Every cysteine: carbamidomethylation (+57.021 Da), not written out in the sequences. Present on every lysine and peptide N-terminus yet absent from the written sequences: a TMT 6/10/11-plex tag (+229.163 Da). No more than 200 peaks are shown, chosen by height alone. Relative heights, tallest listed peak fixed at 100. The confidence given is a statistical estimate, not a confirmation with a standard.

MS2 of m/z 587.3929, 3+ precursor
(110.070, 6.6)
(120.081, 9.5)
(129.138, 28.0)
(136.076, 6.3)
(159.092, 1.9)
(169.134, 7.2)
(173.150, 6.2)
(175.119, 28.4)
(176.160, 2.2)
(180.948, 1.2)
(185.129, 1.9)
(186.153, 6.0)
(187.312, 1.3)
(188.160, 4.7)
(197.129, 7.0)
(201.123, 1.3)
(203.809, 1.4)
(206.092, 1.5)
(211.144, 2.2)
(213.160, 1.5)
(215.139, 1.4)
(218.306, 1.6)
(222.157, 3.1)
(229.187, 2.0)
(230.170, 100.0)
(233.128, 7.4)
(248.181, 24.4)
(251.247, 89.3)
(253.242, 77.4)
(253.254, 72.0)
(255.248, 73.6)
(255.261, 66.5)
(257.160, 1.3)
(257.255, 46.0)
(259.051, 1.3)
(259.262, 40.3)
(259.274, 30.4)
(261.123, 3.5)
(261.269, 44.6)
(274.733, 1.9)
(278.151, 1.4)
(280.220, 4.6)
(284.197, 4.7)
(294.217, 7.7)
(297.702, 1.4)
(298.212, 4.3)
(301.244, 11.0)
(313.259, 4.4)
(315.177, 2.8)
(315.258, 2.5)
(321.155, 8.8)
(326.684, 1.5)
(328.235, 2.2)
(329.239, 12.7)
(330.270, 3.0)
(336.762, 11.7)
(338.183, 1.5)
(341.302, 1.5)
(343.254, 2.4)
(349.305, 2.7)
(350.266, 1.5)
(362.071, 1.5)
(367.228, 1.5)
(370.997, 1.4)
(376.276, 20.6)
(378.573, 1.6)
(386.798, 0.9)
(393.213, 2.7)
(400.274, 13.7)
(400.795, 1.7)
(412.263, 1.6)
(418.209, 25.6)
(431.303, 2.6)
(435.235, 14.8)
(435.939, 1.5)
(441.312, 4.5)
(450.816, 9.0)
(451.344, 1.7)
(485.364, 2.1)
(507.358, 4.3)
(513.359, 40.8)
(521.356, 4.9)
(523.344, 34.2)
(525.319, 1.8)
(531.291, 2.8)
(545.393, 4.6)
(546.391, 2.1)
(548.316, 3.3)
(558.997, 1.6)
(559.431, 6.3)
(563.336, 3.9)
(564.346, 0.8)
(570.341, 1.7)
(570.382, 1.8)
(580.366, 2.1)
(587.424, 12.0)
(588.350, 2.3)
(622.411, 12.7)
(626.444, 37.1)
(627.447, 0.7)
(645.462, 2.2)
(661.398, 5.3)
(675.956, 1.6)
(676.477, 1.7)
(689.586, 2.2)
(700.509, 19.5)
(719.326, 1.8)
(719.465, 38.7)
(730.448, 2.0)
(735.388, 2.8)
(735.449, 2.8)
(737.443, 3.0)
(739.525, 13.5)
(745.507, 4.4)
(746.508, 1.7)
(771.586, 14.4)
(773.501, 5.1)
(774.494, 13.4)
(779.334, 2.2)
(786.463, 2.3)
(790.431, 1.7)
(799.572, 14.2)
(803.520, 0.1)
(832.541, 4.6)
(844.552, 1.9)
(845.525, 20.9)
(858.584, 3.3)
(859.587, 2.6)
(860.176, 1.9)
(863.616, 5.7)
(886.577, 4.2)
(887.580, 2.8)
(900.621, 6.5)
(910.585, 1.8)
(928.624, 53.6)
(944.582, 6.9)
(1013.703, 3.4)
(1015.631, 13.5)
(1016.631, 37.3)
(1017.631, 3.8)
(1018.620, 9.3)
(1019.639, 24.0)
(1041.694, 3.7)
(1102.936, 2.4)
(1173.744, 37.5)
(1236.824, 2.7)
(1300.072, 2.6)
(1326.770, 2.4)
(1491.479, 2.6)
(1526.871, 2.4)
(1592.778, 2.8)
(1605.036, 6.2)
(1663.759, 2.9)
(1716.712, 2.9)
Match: KIVELPVFK [confident, 99%]
Mods: only the fixed ones | Calculated mass: 1759.1580 Da | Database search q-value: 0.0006 | Protein match: Choline dehydrogenase (MGAL_10B092287, A0A8B6C6X3) | Position in protein: 120-128 | Taxon: Mytilus galloprovincialis | Measured neutral mass: 1759.157 Da | Order taken from the database: none
Ion assignments:
376.276	y1
523.344	y2
622.411	y3
719.465	y4
832.541	y5
1173.744	y8
294.217	b1++
700.509	b2
799.572	b3
928.624	b4
1041.694	b5
521.356	b5++
559.431	a1
771.586	a3
900.621	a4
120.081	imm F
230.170	whole tag
129.138	reporter ion

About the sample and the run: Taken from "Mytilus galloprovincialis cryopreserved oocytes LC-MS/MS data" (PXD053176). Taxonomy: Mytilus galloprovincialis. The sample: material: oocytes; multiplexed conditions: seawater control, DMSO 1.5 M, ethylene glycol 1.5 M, each cryoprotectant with flash freezing or monitored slow freezing; fraction: 8. Proteolytic enzyme: trypsin. What were the spectra measured on? LTQ Orbitrap Elite.